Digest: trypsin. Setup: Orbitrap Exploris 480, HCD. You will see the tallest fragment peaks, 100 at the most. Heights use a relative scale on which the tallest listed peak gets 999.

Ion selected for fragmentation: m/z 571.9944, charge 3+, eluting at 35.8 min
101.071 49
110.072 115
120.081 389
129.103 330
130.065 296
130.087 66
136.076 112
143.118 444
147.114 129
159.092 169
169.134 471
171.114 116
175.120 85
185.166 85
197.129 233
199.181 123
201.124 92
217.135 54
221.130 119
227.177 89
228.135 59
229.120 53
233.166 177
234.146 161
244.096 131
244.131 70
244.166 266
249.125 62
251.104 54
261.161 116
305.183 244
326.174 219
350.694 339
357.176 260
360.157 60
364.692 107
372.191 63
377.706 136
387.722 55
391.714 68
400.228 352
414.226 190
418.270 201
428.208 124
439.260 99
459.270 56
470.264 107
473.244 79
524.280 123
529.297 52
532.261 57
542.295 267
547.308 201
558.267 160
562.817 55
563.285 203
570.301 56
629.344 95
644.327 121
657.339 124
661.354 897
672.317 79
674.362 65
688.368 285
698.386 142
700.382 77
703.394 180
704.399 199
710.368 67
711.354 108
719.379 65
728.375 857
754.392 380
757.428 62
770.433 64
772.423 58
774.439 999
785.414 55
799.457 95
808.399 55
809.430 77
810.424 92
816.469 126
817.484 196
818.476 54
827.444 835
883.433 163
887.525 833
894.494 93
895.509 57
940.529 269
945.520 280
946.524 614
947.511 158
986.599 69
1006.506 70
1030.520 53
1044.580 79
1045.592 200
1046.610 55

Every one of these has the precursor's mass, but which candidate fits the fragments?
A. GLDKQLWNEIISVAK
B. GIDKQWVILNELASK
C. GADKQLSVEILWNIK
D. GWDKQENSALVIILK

Chosen: B (GIDKQWVILNELASK). Matches (b and y ions) = 4 for A, 18 for B, 3 for C and 1 for D.

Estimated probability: 99%
Fragment assignments: Imm-Q = 101.07; y1-H2O = 129.10; y1-NH3 = 130.09; a2 = 143.12; y1 = 147.11; Imm-W = 159.09; b2 = 171.11; int. IL-CO = 199.18; y4-NH3²⁺ = 201.12; int. IL = 227.18; int. LN = 228.14; int. ID = 229.12; y2 = 234.15; int. NE = 244.10; int. DK = 244.13; y3 = 305.18; int. LNE = 357.18; b6²⁺ = 364.69; int. DKQ = 372.19; y7²⁺ = 387.72; b7²⁺ = 414.23; y4 = 418.27; int. ILNE = 470.26; b5-H2O = 524.28; y5-H2O = 529.30; b5 = 542.30; y5 = 547.31; int. DKQW = 558.27; y6-NH3 = 644.33; y6 = 661.35; a6 = 700.38; b6-H2O = 710.37; b6-NH3 = 711.35; b6 = 728.38; y13²⁺ = 772.42; y7 = 774.44; b7-H2O = 809.43; b7-NH3 = 810.42; b7 = 827.44; y8 = 887.53; b8 = 940.53; y9 = 986.60